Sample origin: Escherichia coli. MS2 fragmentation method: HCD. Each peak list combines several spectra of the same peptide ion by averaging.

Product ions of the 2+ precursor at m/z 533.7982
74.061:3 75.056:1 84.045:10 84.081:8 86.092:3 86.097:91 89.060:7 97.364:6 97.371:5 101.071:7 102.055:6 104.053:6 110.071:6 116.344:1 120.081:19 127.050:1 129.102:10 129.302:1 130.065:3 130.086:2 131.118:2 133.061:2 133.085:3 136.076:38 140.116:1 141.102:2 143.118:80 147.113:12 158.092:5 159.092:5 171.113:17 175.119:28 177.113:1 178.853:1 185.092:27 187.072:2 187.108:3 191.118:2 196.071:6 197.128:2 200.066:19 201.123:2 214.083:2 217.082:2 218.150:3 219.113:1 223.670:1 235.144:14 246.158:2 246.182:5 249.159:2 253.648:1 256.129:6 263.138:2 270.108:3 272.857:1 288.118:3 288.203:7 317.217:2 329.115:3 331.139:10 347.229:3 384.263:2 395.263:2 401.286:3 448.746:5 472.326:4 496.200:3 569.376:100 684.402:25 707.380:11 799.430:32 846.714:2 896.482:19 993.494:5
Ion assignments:
175.12  y1
288.20  y2
401.29  y3
472.33  y4
569.38  y5
684.40  y6
799.43  y7
896.48  y8
448.75  y8++
171.11  b2
158.09  y1-NH3
384.26  y3-NH3
143.12  a2
395.26  internal-PALI
496.20  internal-PDDPA
86.10  Imm-L/I
Assignment: GLPDDPALIR
Assignment confidence: 99%
Close rivals: none found
Modifications: none
Theoretical neutral mass: 1065.5819 Da
Share of listed intensity explained: 57%
Backbone bonds with an ion: 8 of 9
Species: Escherichia coli